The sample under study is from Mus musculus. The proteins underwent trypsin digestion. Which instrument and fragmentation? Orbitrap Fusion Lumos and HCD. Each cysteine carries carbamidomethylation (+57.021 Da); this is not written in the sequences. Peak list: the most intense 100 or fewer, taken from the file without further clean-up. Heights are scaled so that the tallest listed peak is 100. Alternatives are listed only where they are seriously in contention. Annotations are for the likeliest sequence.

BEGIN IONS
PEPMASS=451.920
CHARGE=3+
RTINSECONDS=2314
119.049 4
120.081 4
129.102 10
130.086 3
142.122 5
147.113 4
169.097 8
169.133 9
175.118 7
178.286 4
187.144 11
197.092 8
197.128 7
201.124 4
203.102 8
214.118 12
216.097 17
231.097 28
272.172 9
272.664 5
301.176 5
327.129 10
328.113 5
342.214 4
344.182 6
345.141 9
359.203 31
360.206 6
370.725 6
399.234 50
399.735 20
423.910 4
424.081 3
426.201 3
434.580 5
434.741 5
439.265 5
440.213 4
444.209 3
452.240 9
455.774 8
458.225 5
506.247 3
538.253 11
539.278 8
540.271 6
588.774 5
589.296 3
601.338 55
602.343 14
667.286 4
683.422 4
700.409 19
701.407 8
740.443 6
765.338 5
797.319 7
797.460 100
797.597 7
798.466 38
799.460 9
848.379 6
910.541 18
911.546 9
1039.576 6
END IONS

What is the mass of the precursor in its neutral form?
Multiplying (m/z − 1.00728) by 3 gives a neutral mass of 1352.738 Da.

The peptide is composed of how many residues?
Residue count: 11.

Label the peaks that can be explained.
* 175.118 = y1
* 272.172 = y2
* 359.203 = y3
* 601.338 = y4
* 301.176 = y4 2+
* 700.409 = y5
* 797.460 = y6
* 399.234 = y6 2+
* 910.541 = y7
* 455.774 = y7 2+
* 1039.576 = y8
* 214.118 = b2
* 444.209 = b4
* 197.092 = b2-NH3
* 426.201 = b4-H2O
* 539.278 = b5-H2O
* 540.271 = b5-NH3
* 169.133 = PV-CO internal
* 197.128 = PV internal
* 203.102 = TE-CO internal
* 216.097 = NT internal
* 231.097 = TE internal
* 327.129 = NTE-H2O internal
* 342.214 = VK(+114.04) internal
* 344.182 = TEL internal
* 345.141 = NTE internal
* 439.265 = PVK(+114.04) internal
* 458.225 = NTEL internal
* 360.206 = y3 isotope
* 399.735 = y6 2+ isotope
* 602.343 = y4 isotope
* 701.407 = y5 isotope
* 798.466 = y6 isotope
* 911.546 = y7 isotope

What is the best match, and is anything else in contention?
VNTELPVK(+114.04)SPR, probability 0.99

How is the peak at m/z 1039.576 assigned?
m/z 1039.576 is identified as y8, representing the last 8 residues (ELPVKSPR), charge 1+.

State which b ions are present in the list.
b2 and b4.

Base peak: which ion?
The ion y6 accounts for m/z 797.460: the last 6 residues (PVKSPR), charge 1+.